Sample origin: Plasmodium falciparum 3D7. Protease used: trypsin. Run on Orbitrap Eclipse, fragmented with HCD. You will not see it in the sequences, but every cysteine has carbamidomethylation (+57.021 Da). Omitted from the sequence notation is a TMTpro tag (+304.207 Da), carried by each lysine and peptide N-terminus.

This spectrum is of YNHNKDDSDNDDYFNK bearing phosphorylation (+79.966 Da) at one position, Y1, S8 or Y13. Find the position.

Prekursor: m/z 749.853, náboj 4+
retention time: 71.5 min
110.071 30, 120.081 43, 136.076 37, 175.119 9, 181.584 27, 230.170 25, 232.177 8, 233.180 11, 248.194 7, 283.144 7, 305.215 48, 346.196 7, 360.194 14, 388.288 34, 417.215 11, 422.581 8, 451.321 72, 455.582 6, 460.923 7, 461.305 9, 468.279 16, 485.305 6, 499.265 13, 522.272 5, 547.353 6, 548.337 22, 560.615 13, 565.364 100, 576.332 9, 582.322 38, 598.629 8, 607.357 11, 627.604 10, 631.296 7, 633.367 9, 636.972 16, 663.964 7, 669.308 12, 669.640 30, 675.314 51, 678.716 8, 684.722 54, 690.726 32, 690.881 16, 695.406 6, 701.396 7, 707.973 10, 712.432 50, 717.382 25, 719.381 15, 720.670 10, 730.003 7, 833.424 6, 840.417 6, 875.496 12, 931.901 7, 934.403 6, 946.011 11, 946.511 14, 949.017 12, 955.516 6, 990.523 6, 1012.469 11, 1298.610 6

Evidence: b12(3+) at 707.973, y4 at 875.496 and y5 at 990.523. Fits S8. Does not fit Y13. Supporting ion data: b1 at 468.279, b2 at 582.322 and b6(2+) at 690.881. Fit: S8, not Y1. With the modification at S8, the peptide reads YNHNKDDS[+79.9663]DNDDYFNK.

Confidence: 0.99
Fragment assignments:
* 451.32 = y1
* 565.36 = y2
* 712.43 = y3
* 875.50 = y4
* 990.52 = y5
* 468.28 = b1
* 582.32 = b2
* 719.38 = b3
* 360.19 = b3(2+)
* 833.42 = b4
* 417.22 = b4(2+)
* 633.37 = b5(2+)
* 422.58 = b5(3+)
* 690.88 = b6(2+)
* 460.92 = b6(3+)
* 499.27 = b7(3+)
* 707.97 = b12(3+)
* 547.35 = y2-H2O
* 548.34 = y2-NH3
* 695.41 = y3-NH3
* 840.42 = b9-H3PO4(2+)
* 1012.47 = b12-H3PO4(2+)
* 110.07 = imm H
* 120.08 = imm F
* 136.08 = imm Y
* 305.22 = whole tag